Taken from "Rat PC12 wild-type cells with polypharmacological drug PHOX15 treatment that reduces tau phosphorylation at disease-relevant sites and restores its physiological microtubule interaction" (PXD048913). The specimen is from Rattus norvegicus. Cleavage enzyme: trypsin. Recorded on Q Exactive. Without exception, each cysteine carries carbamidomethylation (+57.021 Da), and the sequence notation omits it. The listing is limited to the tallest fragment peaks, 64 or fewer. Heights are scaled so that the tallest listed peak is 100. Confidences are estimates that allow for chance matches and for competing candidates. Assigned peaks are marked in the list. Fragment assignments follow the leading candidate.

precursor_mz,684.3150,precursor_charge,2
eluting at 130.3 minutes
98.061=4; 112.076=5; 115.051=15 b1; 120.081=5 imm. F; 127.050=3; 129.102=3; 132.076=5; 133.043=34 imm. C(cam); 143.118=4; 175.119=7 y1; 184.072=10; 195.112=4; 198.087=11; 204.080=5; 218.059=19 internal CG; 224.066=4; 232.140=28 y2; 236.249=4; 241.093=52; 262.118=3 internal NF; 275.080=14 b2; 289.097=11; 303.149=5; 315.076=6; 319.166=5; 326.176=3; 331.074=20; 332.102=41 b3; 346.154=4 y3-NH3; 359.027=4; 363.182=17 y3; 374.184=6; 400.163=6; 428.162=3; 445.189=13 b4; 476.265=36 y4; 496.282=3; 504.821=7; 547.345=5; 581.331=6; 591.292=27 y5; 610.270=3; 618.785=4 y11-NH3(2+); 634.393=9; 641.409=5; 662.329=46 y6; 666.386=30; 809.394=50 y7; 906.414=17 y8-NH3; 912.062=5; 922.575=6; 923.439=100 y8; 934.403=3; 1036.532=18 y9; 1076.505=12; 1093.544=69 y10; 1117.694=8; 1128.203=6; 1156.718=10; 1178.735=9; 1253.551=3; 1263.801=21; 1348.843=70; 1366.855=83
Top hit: (carb)-ACGLNFADLMGR
Reliability: strong
Other contenders: none
Modified residues: carbamylation on the N-terminus | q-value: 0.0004 | Protein's organism: Rattus norvegicus | Order not fixed by the main ion series: none